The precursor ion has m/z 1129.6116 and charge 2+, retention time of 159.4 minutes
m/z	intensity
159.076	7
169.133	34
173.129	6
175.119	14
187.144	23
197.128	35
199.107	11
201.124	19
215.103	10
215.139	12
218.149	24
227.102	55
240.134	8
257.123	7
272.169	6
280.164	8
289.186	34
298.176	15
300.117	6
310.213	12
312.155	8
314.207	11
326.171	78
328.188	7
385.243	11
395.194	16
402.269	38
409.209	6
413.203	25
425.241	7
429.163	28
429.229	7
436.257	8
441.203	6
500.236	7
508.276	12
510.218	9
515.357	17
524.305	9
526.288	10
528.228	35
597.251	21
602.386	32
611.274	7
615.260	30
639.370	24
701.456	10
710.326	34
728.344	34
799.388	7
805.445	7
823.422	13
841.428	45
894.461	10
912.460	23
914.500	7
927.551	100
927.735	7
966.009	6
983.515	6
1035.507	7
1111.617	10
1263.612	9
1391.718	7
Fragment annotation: y2 (218.149); y3 (289.186); y4 (436.257); y7 (805.445); y9 (1035.507); y11 (1263.612); y12 (1391.718); y17(2+) (966.009); b2 (215.103); b3 (328.188); b4 (425.241); b5 (524.305); y2-NH3 (201.124)
Peptide: VDIPVLTEKDIDDLQQFAAK
Confidence in the match: 0.90
Alternatives: n/a
Formula: C101H164N24O34
Calculated mass: 2257.1842 Da
Intensity explained: 13%
Backbone bonds with an ion: 11 of 19
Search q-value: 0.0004
Source protein: Pyruvate kinase (CHLRE_05g234700v5, A0A2K3DST4)
Residues: 332-351
Neutral mass: 2257.209 Da
Stretches of unproven order: V1-D2, L6-E8, D10-I11, L14-Q16, A19-K20

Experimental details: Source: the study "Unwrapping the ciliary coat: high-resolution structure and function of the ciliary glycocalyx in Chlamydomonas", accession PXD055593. Source species: Chlamydomonas reinhardtii. Recorded for this sample: strain: M32; genotype: wild type; material: isolated cilia. Digested with trypsin. The measurements used Q Exactive HF as the mass spectrometer and HCD for fragmentation.